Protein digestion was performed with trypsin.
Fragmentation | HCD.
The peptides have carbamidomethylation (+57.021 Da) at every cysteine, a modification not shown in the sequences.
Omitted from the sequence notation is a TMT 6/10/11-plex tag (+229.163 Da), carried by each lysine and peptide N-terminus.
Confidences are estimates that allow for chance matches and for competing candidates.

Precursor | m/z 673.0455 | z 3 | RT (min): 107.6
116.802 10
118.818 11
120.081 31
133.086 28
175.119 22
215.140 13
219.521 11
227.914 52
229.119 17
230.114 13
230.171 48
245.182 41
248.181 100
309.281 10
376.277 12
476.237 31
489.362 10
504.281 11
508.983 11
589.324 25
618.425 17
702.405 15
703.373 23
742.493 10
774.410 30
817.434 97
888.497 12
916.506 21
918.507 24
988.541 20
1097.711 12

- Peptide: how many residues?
  The peptide has 16 residues.

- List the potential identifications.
  MDILDVLTLAAQELSR (confidence 99%)

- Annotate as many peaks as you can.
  [(175.119, "y1"), (504.281, "y4"), (703.373, "y6"), (774.410, "y7"), (988.541, "y9"), (476.237, "b2"), (589.324, "b3"), (702.405, "b4"), (817.434, "b5"), (916.506, "b6"), (230.171, "intact tag")]